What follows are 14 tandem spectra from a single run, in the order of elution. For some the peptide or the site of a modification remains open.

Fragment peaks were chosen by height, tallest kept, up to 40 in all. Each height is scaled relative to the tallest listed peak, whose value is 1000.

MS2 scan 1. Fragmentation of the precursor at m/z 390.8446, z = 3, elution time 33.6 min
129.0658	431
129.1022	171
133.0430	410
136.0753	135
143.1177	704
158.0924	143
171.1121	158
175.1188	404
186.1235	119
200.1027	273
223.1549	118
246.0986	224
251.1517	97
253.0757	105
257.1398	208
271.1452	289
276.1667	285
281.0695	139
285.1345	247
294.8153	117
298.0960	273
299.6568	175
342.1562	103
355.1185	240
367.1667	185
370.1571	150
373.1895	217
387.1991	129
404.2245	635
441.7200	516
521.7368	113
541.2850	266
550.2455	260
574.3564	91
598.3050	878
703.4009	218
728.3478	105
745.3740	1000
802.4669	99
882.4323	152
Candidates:
#1 AGC[+57.0215]HFGHQTR [0.99]
Mods: carbamidomethylation on C3
Chemical formula: C48H71N19O14S
Precursor error: -2.5 ppm
Precursor neutral mass: 1169.512 Da
Fragment annotation: {"b2": 129.0658, "C(cam) immonium": 133.0430, "y1-NH3": 158.0924, "y1": 175.1188, "internal HF-CO": 257.1398, "y4(2+)": 271.1452, "y2": 276.1667, "internal HF": 285.1345, "y7(3+)": 294.8153, "internal C[+57.0215]H": 298.0960, "y5(2+)": 299.6568, "internal HFG": 342.1562, "internal GC[+57.0215]H": 355.1185, "y9(3+)": 367.1667, "y6(2+)": 373.1895, "y3-NH3": 387.1991, "y3": 404.2245, "y7(2+)": 441.7200, "y8(2+)": 521.7368, "y4": 541.2850, "y9(2+)": 550.2455, "y5": 598.3050, "y6-NH3": 728.3478, "y6": 745.3740, "y7": 882.4323}

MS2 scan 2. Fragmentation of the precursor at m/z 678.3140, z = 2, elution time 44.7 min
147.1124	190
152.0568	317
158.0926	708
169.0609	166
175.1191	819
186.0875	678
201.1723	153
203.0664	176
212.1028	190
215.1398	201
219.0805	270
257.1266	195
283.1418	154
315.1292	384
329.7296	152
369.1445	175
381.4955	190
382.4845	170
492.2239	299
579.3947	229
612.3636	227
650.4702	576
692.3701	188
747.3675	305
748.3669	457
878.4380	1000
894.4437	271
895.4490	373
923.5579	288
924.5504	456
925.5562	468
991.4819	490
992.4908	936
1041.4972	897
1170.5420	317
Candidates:
#1 NAEYGEYVTGPR [0.90]
Mods: none
Chemical formula: C59H86N16O21
Precursor error: -1.4 ppm
Precursor neutral mass: 1354.613 Da
Fragment annotation: {"a2": 158.0926, "b2-NH3": 169.0609, "y1": 175.1191, "b2": 186.0875, "b3": 315.1292, "y6": 692.3701, "y8": 878.4380, "y9": 1041.4972, "y10": 1170.5420}

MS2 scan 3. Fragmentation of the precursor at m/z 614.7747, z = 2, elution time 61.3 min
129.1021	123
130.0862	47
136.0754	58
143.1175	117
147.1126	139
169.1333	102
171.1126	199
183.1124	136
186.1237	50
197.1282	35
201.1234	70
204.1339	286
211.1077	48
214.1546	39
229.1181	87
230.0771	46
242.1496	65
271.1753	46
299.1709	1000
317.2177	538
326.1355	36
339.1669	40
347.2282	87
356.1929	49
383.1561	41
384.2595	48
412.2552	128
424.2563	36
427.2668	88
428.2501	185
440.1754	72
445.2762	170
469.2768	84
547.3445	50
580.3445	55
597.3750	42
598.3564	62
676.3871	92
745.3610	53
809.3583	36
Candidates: unknown
Precursor neutral mass: 1227.535 Da

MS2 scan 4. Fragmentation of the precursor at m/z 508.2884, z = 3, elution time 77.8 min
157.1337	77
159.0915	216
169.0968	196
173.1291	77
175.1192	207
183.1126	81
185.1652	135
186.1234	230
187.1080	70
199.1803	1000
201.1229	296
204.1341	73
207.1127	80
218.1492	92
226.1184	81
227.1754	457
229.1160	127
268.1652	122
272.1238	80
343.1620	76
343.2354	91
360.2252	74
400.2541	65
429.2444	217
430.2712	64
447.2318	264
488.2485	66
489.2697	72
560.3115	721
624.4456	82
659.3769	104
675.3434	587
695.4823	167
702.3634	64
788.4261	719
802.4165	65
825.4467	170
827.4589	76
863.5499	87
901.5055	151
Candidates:
#1 LN[+0.9840]DIKLPEGLPQGK [0.50]
Precursor neutral mass: 1521.843 Da
Fragment annotation: {"y2-H2O": 186.1234, "y2-NH3": 187.1080, "a2": 201.1229, "y2": 204.1341, "b2": 229.1160, "y4": 429.2444, "y8": 825.4467}

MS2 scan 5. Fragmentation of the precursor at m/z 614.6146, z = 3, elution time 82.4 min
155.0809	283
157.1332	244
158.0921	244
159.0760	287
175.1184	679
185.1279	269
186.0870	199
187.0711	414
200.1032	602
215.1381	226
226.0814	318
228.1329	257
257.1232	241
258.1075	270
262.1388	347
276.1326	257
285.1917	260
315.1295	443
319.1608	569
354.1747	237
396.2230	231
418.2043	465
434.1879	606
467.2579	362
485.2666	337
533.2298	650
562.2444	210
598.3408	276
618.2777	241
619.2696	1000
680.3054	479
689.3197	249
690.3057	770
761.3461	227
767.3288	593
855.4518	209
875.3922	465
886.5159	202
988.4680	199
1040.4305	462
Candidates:
#1 GEQVFQIGSESFN[+0.9840]NER [0.98]
Mods: deamidation on N13
Chemical formula: C78H116N22O30
Precursor error: -0.4 ppm
Precursor neutral mass: 1840.822 Da
Fragment annotation: {"y1-NH3": 158.0921, "a2": 159.0760, "y1": 175.1184, "b2": 187.0711, "b3": 315.1295, "y3": 418.2043, "y4": 533.2298, "y5": 680.3054, "b6": 689.3197, "y6": 767.3288, "y9": 1040.4305}

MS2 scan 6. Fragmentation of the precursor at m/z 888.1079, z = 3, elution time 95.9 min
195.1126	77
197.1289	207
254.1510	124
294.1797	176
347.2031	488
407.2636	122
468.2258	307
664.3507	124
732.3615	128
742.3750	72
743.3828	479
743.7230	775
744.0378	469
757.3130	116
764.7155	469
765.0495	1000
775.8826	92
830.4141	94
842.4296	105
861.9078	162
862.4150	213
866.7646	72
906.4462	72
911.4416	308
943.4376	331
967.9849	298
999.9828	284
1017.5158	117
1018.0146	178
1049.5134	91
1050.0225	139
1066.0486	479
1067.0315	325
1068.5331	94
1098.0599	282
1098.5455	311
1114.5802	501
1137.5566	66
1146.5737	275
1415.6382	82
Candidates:
#1 C[+39.9949]VKPPVIYGDVYRPEPM[+15.9949]TVDTAR [0.35]
Precursor neutral mass: 2661.302 Da
Fragment annotation: {"internal PPV": 294.1797, "y3": 347.2031, "internal PPVI": 407.2636, "b4": 468.2258, "b6": 664.3507, "y20(3+)": 764.7155, "y20(3+) 13C": 765.0495, "y13(2+)": 775.8826, "y8-CH4SO": 842.4296, "y15(2+)": 861.9078, "y15(2+) 13C": 862.4150, "precursor-CH4SO(3+)": 866.7646, "y16-CH4SO(2+)": 911.4416, "y16(2+)": 943.4376, "y17-CH4SO(2+)": 967.9849, "y17(2+)": 999.9828, "y18-CH4SO(2+)": 1017.5158, "y18-CH4SO(2+) 13C": 1018.0146, "y18(2+)": 1049.5134, "y18(2+) 13C": 1050.0225, "y10-CH4SO": 1068.5331, "y20-H2O(2+)": 1137.5566, "y20(2+)": 1146.5737}

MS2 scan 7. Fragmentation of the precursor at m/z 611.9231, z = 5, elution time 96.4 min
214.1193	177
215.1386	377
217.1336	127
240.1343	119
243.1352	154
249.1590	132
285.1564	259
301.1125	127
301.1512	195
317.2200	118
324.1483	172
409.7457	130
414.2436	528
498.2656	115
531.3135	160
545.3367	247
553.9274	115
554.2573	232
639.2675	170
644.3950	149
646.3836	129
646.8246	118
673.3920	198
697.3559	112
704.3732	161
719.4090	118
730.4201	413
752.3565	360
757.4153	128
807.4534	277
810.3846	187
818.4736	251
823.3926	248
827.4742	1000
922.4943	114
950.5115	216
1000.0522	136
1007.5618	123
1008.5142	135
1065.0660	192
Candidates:
#1 SNVTLGGN[+0.9840]AIEVGGKFPHSGDKAPAFSLVGK [0.45]
#2 SN[+0.9840]VTLGGNAIEVGGKFPHSGDKAPAFSLVGK [0.10]
Precursor neutral mass: 3054.579 Da
Fragment annotation (first sequence): {"b3": 301.1512, "y8(2+)": 409.7457, "b5-NH3": 498.2656, "y8": 818.4736, "y19(2+)": 950.5115, "y20(2+)": 1000.0522}

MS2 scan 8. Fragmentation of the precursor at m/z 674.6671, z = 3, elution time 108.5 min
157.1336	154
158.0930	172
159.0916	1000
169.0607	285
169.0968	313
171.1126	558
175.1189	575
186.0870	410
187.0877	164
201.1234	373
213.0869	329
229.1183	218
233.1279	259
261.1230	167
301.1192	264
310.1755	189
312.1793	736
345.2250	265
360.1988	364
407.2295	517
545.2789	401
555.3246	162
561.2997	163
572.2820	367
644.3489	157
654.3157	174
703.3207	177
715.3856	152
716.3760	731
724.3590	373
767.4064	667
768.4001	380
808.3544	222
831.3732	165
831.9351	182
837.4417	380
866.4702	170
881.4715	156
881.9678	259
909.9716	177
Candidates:
#1 KYEDYGVESIIYTDIGR isolated at M+1 [0.90]
Mods: none
Chemical formula: C91H137N21O31
Precursor neutral mass: 2020.979 Da (M+1 peak)
Fragment annotation: {"y1-NH3": 158.0930, "y1": 175.1189, "y3": 345.2250, "y5": 561.2997, "y6": 724.3590, "y7": 837.4417}

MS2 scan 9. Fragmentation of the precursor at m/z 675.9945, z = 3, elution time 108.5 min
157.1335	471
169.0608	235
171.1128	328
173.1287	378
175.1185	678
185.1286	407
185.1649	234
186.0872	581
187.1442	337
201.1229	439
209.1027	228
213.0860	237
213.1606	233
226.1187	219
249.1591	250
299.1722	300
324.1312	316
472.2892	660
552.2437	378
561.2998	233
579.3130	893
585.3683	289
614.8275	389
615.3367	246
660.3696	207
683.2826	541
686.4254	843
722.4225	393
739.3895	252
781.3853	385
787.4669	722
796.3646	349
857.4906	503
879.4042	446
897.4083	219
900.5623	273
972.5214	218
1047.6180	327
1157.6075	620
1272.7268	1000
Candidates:
#1 TVFPGGALVGC[+57.0215]DAGYLN[+0.9840]ASR [0.55]
Precursor neutral mass: 2024.962 Da
Fragment annotation: {"a2": 173.1287, "y1": 175.1185, "b2": 201.1229, "y5": 561.2998, "y7": 781.3853}

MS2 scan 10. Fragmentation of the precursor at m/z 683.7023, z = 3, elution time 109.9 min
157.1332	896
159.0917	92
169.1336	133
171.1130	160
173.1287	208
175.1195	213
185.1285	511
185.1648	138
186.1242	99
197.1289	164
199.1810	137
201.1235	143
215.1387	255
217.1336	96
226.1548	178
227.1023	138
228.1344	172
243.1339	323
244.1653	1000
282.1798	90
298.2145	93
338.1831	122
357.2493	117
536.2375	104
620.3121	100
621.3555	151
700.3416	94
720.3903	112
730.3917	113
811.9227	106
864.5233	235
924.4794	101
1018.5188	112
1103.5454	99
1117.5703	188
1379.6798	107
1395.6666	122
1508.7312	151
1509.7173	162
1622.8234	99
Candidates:
#1 AIIEYLDETHPEPALLPK [0.90]
Mods: none
Chemical formula: C95H149N21O29
Precursor error: +1.0 ppm
Precursor neutral mass: 2048.085 Da
Fragment annotation: {"a2": 157.1332, "b2": 185.1285, "internal IE-CO": 215.1387, "y2-H2O": 226.1548, "internal PE": 227.1023, "internal IE": 243.1339, "y2": 244.1653, "internal PAL": 282.1798, "b3": 298.2145, "y3": 357.2493, "internal PEPALL": 621.3555, "y13(2+)": 730.3917, "y14(2+)": 811.9227, "y8": 864.5233, "y16-NH3(2+)": 924.4794, "b13": 1508.7312, "y14": 1622.8234}

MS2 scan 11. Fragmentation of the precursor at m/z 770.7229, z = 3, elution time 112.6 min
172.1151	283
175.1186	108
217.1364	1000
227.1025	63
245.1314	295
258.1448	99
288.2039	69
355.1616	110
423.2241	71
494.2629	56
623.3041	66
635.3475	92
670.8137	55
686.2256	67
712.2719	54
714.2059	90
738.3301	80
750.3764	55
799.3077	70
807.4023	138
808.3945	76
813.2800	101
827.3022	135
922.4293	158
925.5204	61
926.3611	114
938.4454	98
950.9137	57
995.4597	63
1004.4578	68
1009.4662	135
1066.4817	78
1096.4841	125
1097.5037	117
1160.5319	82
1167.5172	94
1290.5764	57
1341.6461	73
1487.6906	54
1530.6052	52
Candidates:
#1 LKVDVIEAGFAASSN[+0.9840]GDFEAIR [0.90]
Mods: deamidation on N15
Chemical formula: C102H160N26O35
Precursor error: -3.1 ppm
Precursor neutral mass: 2309.147 Da
Fragment annotation: {"y1": 175.1186, "y2": 288.2039, "y5": 635.3475, "y6": 750.3764, "y7": 807.4023, "y8": 922.4293, "b9": 925.5204, "y9": 1009.4662, "y10": 1096.4841, "y11": 1167.5172}

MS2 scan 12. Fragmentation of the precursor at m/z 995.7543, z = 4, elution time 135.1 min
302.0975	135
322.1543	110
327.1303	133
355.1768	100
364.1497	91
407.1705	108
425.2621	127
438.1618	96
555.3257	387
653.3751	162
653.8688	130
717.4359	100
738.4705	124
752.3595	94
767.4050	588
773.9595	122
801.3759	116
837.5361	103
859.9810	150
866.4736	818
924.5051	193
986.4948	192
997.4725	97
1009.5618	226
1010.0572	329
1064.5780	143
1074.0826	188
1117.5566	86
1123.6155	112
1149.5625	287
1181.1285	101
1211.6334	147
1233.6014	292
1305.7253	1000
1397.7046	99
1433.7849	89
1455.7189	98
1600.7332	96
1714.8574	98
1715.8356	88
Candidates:
#1 GNDSVQSLGIVGN[+0.9840]ETFDVEGIEGDLKPQQDVTLVIHR [0.65]
#2 GNDSVQSLGIVGNETFDVEGIEGDLKPQQDVTLVIHR isolated at M+1 [0.20]
Precursor neutral mass: 3978.988 Da
Fragment annotation (first sequence): {"internal GN[+0.9840]E": 302.0975, "internal TFD": 364.1497, "y3": 425.2621, "y11(2+)": 653.3751, "y6": 738.4705, "y13(2+)": 773.9595, "b8": 801.3759, "y7": 837.5361, "y15(2+)": 859.9810, "y16(2+)": 924.5051, "y18(2+)": 1009.5618, "y18(2+) 13C": 1010.0572, "y19(2+)": 1074.0826, "y20(2+)": 1123.6155, "y21(2+)": 1181.1285, "y11": 1305.7253, "y26(2+)": 1455.7189}

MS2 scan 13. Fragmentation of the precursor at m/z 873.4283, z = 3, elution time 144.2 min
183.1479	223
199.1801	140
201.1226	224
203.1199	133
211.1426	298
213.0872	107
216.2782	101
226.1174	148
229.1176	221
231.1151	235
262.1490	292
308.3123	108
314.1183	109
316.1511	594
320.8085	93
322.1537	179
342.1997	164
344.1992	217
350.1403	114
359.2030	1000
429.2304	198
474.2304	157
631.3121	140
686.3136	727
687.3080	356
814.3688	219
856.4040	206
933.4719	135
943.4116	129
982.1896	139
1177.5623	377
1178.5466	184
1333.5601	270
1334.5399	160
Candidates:
#1 SIDILAYGEPLIEFNQ[+0.9840]QPDDPSR [0.80]
#2 SIDILAYGEPLIEFN[+0.9840]QQPDDPSR [0.05]
Precursor neutral mass: 2617.263 Da
Fragment annotation (first sequence): {"internal PL-CO": 183.1479, "b2": 201.1226, "internal PL": 211.1426, "internal PD": 213.0872, "internal QP": 226.1174, "internal ID": 229.1176, "y2": 262.1490, "b3": 316.1511, "internal IDI": 342.1997, "y3": 359.2030, "b4": 429.2304, "y4": 474.2304, "y6": 686.3136, "y7": 814.3688, "y8": 943.4116, "y11": 1333.5601}

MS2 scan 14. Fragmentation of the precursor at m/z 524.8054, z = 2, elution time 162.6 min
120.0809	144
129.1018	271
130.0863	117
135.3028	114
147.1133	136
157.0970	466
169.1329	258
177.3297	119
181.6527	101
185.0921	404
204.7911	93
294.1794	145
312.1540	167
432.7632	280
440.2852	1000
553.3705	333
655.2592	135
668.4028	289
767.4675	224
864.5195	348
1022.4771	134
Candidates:
#1 PSPVDIPPVK [0.99]
Mods: none
Chemical formula: C49H81N11O14
Precursor error: -0.2 ppm
Precursor neutral mass: 1047.596 Da
Fragment annotation: {"y1-H2O": 129.1018, "y1-NH3": 130.0863, "y1": 147.1133, "a2": 157.0970, "b2": 185.0921, "internal PPV": 294.1794, "internal PVD": 312.1540, "y8(2+)": 432.7632, "y4": 440.2852, "y5": 553.3705, "y6": 668.4028, "y7": 767.4675, "y8": 864.5195}

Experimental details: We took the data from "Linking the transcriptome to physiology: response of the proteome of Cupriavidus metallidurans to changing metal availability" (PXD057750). The specimen is from Cupriavidus metallidurans CH34. Recorded for this sample: medium: Tris-buffered mineral salt medium with sodium gluconate. Proteins were cut into peptides with trypsin. Instrument = Orbitrap Exploris 480; fragmentation = HCD.